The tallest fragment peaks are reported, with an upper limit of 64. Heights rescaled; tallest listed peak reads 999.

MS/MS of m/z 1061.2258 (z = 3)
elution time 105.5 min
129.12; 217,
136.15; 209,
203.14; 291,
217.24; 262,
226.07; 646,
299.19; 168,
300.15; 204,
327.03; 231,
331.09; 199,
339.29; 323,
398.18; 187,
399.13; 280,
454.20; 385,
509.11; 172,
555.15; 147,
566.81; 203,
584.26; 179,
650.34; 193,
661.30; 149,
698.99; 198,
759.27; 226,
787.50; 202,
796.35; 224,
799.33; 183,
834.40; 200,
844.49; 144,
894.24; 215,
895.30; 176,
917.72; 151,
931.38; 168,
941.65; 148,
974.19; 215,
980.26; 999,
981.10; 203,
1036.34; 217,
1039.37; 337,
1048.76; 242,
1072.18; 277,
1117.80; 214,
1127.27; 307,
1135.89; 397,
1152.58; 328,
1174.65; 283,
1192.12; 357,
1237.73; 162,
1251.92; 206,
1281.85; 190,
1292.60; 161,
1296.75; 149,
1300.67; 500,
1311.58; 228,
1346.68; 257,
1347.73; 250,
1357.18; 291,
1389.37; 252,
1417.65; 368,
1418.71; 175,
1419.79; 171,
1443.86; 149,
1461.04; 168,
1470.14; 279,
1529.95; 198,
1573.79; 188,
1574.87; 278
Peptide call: MLPQLDTIQAGDLVIGVASSGVHSNGFSLVR [0.90]
Chemical formula: C139H229N39O44S; Monoisotopic mass: 3180.6601 Da; Precursor mass error: -1.4 ppm; Share of listed intensity explained: 36%; Bonds covered: 12 of 30; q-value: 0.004; Protein's organism: Xenopus laevis; Stretches of unproven order: M1-L2, P3-Q4, D6-T7, Q9-A10, G11-I15, S19-V22, S24-R31
Marked peaks:
129.12; 217 <?>,
136.15; 209 <?>,
203.14; 291 <?>,
217.24; 262 <a2>,
226.07; 646 <?>,
299.19; 168 <?>,
300.15; 204 <?>,
327.03; 231 <?>,
331.09; 199 <?>,
339.29; 323 <?>,
398.18; 187 <?>,
399.13; 280 <?>,
454.20; 385 <?>,
509.11; 172 <y9(2+)>,
555.15; 147 <?>,
566.81; 203 <?>,
584.26; 179 <?>,
650.34; 193 <?>,
661.30; 149 <y6-NH3>,
698.99; 198 <?>,
759.27; 226 <y15(2+)>,
787.50; 202 <y16(2+)>,
796.35; 224 <?>,
799.33; 183 <b7>,
834.40; 200 <?>,
844.49; 144 <?>,
894.24; 215 <?>,
895.30; 176 <?>,
917.72; 151 <?>,
931.38; 168 <?>,
941.65; 148 <?>,
974.19; 215 <?>,
980.26; 999 <y29(3+)>,
981.10; 203 <?>,
1036.34; 217 <y21(2+)>,
1039.37; 337 <?>,
1048.76; 242 <?>,
1072.18; 277 <?>,
1117.80; 214 <?>,
1127.27; 307 <?>,
1135.89; 397 <y23(2+)>,
1152.58; 328 <b23(2+)>,
1174.65; 283 <?>,
1192.12; 357 <y24(2+)>,
1237.73; 162 <?>,
1251.92; 206 <?>,
1281.85; 190 <?>,
1292.60; 161 <?>,
1296.75; 149 <?>,
1300.67; 500 <y26(2+)>,
1311.58; 228 <?>,
1346.68; 257 <y13>,
1347.73; 250 <y13+i>,
1357.18; 291 <y27(2+)>,
1389.37; 252 <b28-H2O(2+)>,
1417.65; 368 <y14>,
1418.71; 175 <y14+i>,
1419.79; 171 <?>,
1443.86; 149 <?>,
1461.04; 168 <?>,
1470.14; 279 <?>,
1529.95; 198 <?>,
1573.79; 188 <y16>,
1574.87; 278 <?>

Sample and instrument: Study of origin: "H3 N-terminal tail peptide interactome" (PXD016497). The sample under study is from Xenopus laevis. The sample: material: egg extract; extract: biotinylated H3.3 N-terminal tail peptide pull-down, streptavidin beads. Cleavage enzyme: trypsin. Data were collected with HCD fragmentation on Orbitrap Fusion. Expect fragment mass errors of up to 0.5 m/z.